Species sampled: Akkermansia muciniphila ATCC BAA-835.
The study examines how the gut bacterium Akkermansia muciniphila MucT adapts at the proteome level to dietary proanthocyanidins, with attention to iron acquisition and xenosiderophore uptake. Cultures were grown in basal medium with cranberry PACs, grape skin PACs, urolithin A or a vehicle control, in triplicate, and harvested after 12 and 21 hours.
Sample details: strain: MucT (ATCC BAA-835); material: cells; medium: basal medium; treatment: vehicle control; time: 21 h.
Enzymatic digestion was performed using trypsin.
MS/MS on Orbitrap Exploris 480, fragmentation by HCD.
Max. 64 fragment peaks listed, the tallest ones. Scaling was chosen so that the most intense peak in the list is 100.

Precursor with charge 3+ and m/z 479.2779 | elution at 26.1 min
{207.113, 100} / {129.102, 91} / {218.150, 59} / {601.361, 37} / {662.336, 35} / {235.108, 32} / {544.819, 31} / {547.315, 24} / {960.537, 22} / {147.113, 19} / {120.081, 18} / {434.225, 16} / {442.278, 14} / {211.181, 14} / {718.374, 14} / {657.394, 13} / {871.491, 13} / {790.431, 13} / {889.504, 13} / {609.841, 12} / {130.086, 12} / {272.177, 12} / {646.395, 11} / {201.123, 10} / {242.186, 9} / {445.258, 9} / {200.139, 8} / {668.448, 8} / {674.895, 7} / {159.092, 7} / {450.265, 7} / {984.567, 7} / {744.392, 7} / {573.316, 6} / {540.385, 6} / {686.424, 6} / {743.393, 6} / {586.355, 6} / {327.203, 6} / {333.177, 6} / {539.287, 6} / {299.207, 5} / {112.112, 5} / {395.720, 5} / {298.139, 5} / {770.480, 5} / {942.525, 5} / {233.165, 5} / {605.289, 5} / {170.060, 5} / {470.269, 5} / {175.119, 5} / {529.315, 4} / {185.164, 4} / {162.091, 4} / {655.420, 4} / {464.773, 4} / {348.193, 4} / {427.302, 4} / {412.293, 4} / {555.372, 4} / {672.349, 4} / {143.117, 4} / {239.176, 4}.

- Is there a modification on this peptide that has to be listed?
  No modifications to list.

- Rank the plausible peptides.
  SFIKAVKDLTDAK [confident, 99%]

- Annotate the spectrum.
  y1 147.113, y2 218.150, y3 333.177, y4 434.225, y6 662.336, y7 790.431, y7(2+) 395.720, y9 960.537, y10(2+) 544.819, y11(2+) 601.361, y12(2+) 674.895, y12(3+) 450.265, b2 235.108, b3 348.193, b6 646.395, b8(2+) 445.258, b11(2+) 609.841, y1-18 129.102, y1-17 130.086, y2-18 200.139, y2-17 201.123, y9-18 942.525, b5-18 529.315, a2 207.113, int IK 242.186, int KAV 299.207, int IKAV 412.293, int KAVK 427.302, imm(F) 120.081